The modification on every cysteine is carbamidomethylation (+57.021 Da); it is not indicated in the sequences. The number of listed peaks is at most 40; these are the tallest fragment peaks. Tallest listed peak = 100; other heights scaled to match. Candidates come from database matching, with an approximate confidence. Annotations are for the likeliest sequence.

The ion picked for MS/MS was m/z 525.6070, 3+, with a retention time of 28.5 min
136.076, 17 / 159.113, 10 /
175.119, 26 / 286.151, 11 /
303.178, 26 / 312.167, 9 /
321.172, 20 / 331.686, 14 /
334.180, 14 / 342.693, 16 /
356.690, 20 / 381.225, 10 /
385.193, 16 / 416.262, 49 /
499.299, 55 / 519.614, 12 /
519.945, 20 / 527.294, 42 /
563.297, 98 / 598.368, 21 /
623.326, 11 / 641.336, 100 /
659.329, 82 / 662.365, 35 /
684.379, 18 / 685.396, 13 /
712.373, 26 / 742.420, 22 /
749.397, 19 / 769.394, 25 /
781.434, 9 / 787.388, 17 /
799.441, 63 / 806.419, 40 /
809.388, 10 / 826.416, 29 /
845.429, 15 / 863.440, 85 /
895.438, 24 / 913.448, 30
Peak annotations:
- 175.119: y1 +R
- 303.178: y2 +Q
- 416.262: y3 +I
- 563.297: y4 +M[+15.9949]
- 662.365: y5 +V
- 331.686: y5++
- 749.397: y6 +S
- 806.419: y7 +G
- 863.440: y8 +G
- 286.151: b2 +ER
- 527.294: b4 +IQ
- 641.336: b5 +N
- 321.172: b5++
- 712.373: b6 +A
- 356.690: b6++
- 769.394: b7 +G
- 826.416: b8 +G
- 913.448: b9 +S
- 598.368: y5-CH4SO
- 685.396: y6-CH4SO
- 742.420: y7-CH4SO
- 799.441: y8-CH4SO
- 845.429: y8-H2O
- 381.225: b3-H2O
- 623.326: b5-H2O
- 312.167: b5-H2O++
- 809.388: b8-NH3
- 895.438: b9-H2O
- 499.299: a4
- 684.379: a6
Sequence: ERIQNAGGSVM[+15.9949]IQR [99%]
PTMs: oxidation on M11
Formula: C63H111N23O22S
Error: -0.2 ppm
Explained intensity: 82%
Bond coverage: 11 of 13
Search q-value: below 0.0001
Observed mass: 1573.799 Da
Order not fixed by the main ion series: E1-R2, I3-Q4

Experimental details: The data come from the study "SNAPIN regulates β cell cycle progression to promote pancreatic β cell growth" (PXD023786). Sample organism: Mus musculus. The proteins underwent trypsin digestion. MS2 spectra: HCD, acquired on Orbitrap Fusion Lumos.